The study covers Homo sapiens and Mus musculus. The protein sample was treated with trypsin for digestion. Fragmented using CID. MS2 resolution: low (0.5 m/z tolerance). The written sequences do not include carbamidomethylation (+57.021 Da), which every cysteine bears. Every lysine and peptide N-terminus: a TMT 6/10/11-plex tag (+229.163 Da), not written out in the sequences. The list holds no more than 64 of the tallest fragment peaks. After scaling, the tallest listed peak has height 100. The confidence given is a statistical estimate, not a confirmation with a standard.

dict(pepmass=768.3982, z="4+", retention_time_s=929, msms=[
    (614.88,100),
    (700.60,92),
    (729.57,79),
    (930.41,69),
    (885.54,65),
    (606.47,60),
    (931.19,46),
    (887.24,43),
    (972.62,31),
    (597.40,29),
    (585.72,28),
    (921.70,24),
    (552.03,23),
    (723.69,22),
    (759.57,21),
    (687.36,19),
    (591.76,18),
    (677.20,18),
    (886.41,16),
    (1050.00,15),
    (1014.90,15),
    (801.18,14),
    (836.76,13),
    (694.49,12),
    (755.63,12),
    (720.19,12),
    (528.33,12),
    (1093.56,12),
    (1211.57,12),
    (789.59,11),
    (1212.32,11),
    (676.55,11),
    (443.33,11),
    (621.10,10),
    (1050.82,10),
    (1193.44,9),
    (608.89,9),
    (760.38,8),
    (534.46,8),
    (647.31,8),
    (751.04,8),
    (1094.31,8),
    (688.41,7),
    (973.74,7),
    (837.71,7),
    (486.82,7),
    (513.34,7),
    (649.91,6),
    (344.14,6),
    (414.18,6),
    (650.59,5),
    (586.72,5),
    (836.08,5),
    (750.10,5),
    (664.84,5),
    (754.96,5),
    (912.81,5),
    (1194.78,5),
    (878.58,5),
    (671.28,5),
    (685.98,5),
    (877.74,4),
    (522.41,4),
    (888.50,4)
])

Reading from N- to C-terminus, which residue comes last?
Arginine [R].

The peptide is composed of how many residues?
26 residues.

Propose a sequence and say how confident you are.
1. AKPAAQSEEETATSPAASPTPQSAER - 0.99

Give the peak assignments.
443.33: y8²⁺, 486.82: y9²⁺, 522.41: y10²⁺, 606.47: y12²⁺, 649.91: y13²⁺, 685.98: b9²⁺, 687.36: y6, 688.41: y6 isotope, 700.60: y14²⁺, 755.63: b3, 801.18: b11²⁺, 836.76: b12²⁺, 885.54: y8, 886.41: y8 isotope, 887.24: b13²⁺, 921.70: b14-H2O²⁺, 930.41: b14²⁺, 972.62: y9, 973.74: y9 isotope, 1014.90: b16²⁺, 1050.00: b17²⁺, 1093.56: b18²⁺, 1211.57: y12

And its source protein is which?
Eukaryotic translation initiation factor 3 subunit B (Eif3b, Q8JZQ9, Mus musculus), residues 62 to 87.

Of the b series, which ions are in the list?
b3, b9, b11, b12, b13, b14, b16, b17 and b18.